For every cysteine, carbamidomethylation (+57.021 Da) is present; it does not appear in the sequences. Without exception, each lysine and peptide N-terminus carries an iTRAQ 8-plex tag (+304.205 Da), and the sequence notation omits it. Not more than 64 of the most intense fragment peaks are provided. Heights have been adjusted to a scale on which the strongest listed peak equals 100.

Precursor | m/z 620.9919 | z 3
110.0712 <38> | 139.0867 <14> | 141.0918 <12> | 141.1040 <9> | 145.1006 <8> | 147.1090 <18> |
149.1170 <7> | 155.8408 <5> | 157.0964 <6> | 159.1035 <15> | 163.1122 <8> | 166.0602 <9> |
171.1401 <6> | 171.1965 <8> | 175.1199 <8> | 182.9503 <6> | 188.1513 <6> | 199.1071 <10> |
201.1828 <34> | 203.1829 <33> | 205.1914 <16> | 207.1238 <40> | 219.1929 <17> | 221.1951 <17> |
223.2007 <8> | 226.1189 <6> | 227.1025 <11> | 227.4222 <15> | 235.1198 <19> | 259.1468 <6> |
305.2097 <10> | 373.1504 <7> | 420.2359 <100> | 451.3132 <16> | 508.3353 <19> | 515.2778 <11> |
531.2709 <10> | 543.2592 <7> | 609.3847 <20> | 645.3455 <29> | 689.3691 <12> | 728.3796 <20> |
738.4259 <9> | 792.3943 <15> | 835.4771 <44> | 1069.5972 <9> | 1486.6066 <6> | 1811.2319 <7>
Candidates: {"DPAGM[Oxidation]PHPETGK": "confident, 99%"}
Mods: oxidation on M5 | Elemental formula: C66[13C]14H129N21[15N]2O25S | Calculated mass: 1859.9661 Da | Error: -6.6 ppm | Backbone bonds with an ion: 8 of 11
Ion assignments:
110.0712 <38> "Imm-H" | 139.0867 <14> "unassigned" | 141.0918 <12> "unassigned" | 141.1040 <9> "unassigned" | 145.1006 <8> "unassigned" | 147.1090 <18> "unassigned" |
149.1170 <7> "unassigned" | 155.8408 <5> "unassigned" | 157.0964 <6> "unassigned" | 159.1035 <15> "unassigned" | 163.1122 <8> "unassigned" | 166.0602 <9> "unassigned" |
171.1401 <6> "unassigned" | 171.1965 <8> "unassigned" | 175.1199 <8> "unassigned" | 182.9503 <6> "unassigned" | 188.1513 <6> "unassigned" | 199.1071 <10> "unassigned" |
201.1828 <34> "unassigned" | 203.1829 <33> "unassigned" | 205.1914 <16> "unassigned" | 207.1238 <40> "unassigned" | 219.1929 <17> "unassigned" | 221.1951 <17> "unassigned" |
223.2007 <8> "unassigned" | 226.1189 <6> "int PAG" | 227.1025 <11> "unassigned" | 227.4222 <15> "unassigned" | 235.1198 <19> "unassigned" | 259.1468 <6> "unassigned" |
305.2097 <10> "cleaved tag" | 373.1504 <7> "int PAGM[Oxidation]" | 420.2359 <100> "b1" | 451.3132 <16> "y1" | 508.3353 <19> "y2" | 515.2778 <11> "unassigned" |
531.2709 <10> "unassigned" | 543.2592 <7> "unassigned" | 609.3847 <20> "y3" | 645.3455 <29> "b4" | 689.3691 <12> "unassigned" | 728.3796 <20> "b5-CH4SO" |
738.4259 <9> "y4" | 792.3943 <15> "unassigned" | 835.4771 <44> "y5" | 1069.5972 <9> "y7" | 1486.6066 <6> "unassigned" | 1811.2319 <7> "unassigned"

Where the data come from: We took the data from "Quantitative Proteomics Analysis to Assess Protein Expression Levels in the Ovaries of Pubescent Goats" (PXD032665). Taxon: Capra hircus. The sample: strain: Anhui white goat; material: ovary; itraq mix: prepubertal and pubertal ovaries. Proteins were digested with trypsin. Measured on Q Exactive HF.